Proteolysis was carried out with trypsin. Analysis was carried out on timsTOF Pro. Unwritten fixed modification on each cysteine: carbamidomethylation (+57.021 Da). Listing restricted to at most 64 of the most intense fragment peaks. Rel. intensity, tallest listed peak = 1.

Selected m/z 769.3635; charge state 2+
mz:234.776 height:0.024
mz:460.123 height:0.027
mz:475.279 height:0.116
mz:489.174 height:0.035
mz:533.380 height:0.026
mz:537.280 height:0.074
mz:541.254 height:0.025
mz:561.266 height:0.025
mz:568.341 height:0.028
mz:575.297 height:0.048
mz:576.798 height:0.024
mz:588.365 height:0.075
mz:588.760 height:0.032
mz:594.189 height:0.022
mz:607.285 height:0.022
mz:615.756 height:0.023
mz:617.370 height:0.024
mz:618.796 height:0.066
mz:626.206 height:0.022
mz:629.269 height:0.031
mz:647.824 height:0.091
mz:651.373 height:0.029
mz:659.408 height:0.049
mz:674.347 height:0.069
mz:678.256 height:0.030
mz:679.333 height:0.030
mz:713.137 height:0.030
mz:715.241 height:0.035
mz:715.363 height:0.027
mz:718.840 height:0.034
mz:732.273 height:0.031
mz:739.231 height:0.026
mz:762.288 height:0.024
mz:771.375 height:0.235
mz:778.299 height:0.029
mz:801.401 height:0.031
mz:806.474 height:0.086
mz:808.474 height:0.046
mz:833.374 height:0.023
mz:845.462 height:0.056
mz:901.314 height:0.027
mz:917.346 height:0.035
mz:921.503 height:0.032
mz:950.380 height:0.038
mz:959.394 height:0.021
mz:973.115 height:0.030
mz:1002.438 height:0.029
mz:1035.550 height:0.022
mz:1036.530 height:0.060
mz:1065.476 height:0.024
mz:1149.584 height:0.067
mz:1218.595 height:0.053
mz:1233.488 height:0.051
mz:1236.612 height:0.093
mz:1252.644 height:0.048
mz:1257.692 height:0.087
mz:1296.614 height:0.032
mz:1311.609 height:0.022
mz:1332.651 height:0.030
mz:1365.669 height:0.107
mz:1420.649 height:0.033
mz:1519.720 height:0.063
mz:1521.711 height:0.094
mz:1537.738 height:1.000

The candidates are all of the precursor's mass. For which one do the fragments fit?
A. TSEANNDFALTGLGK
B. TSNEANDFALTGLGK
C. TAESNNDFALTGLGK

Select C (TAESNNDFALTGLGK).

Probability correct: 90%
Ion assignments:
475.279	y5
588.365	y6
659.408	y7
806.474	y8
921.503	y9
1035.550	y10
1149.584	y11
575.297	y11++
1236.612	y12
1365.669	y13
732.273	b7
950.380	b9
1218.595	y12-H2O
715.241	b7-NH3
1537.738	precursor